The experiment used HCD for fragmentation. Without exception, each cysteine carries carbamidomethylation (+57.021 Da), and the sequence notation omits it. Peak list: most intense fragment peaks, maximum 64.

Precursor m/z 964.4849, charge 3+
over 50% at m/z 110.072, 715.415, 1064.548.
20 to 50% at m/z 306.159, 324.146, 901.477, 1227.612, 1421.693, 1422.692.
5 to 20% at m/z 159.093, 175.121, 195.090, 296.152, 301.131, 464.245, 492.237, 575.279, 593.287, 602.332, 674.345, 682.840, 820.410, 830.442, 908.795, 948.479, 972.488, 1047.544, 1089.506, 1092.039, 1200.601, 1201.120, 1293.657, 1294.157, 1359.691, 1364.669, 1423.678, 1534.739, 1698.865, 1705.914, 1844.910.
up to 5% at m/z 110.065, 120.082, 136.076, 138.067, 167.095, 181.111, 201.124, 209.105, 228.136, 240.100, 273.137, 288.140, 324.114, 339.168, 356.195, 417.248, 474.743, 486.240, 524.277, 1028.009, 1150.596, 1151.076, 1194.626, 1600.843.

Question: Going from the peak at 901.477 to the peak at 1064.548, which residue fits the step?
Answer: Measured gap 163.071 versus residue mass 163.063: a match to tyrosine (Y).

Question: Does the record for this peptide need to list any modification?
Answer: No modification to report.

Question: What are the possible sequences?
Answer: PAHWTVQQVFYLGHYYADLGQLER [very high]

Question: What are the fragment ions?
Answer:
H immonium 110.072
F immonium 120.082
Y immonium 136.076
W immonium 159.093
internal GH-CO 167.095
y1 175.121
internal AH-CO 181.111
internal GH 195.090
internal TV 201.124
internal AH 209.105
internal VQ 228.136
internal HY-CO 273.137
b5-H2O^2+ 288.140
internal HW-CO 296.152
internal HY 301.131
b3 306.159
internal HW 324.146
internal VQQ 356.195
y3 417.248
a4 464.245
b8^2+ 474.743
b4 492.237
b9^2+ 524.277
b5-H2O 575.279
b5 593.287
y5 602.332
b6-H2O 674.345
y11^2+ 682.840
y6 715.415
b7 820.410
y7 830.442
y8 901.477
b8 948.479
y16^2+ 972.488
y17-NH3^2+ 1028.009
b9 1047.544
y9 1064.548
y18-NH3^2+ 1092.039
b10 1194.626
y20^2+ 1200.601
y10 1227.612
y21^2+ 1293.657
y21^2+ M+1 1294.157
y11 1364.669
y12 1421.693
y12 M+1 1422.692
y15 1844.910

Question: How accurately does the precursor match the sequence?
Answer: Theory gives m/z 964.4803; the error is then +4.8 ppm.

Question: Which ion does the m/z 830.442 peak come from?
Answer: Ion y7 is the peak at m/z 830.442: the last 7 residues (DLGQLER), charge 1+.

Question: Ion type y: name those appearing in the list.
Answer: y1, y3, y5, y6, y7, y8, y9, y10, y11, y12, y15, y16, y20 and y21.